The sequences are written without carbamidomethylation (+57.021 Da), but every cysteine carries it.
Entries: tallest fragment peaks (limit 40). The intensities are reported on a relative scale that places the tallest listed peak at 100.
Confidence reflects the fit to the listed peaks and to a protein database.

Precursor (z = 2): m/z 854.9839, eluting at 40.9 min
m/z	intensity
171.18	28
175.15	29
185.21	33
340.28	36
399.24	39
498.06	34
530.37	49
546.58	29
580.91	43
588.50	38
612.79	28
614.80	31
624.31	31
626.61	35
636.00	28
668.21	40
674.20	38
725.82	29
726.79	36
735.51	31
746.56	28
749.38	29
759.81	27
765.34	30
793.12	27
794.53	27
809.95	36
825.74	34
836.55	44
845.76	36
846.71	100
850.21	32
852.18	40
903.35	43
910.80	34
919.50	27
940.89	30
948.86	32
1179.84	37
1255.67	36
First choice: RIEPIPSALSDIIER - 0.90
Modifications: none; Formula: C75H129N21O24; Theoretical neutral mass: 1707.9519 Da; Intensity explained: 13%; Bonds covered: 4 of 14; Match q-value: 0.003; Measured neutral mass: 1707.953 Da; Stretches of unproven order: R1-E3, P4-A8, L9-D11, I12-E14
Identified fragments: y1 175.15; b3 399.24; y4 530.37; y7 845.76; b11 1179.84

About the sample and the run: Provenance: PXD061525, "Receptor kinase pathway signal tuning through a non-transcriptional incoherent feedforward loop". The sample under study is from Arabidopsis thaliana. Sample details: treatment: mock; material: seedlings; time: 2 h treatment; extract: anti-GFP immunoprecipitate, MAKR5 gel band 60-100 kDa. enzyme=trypsin. The experiment used Orbitrap Fusion as its mass spectrometer. Fragments were measured at unit resolution, so match them within 0.5 m/z.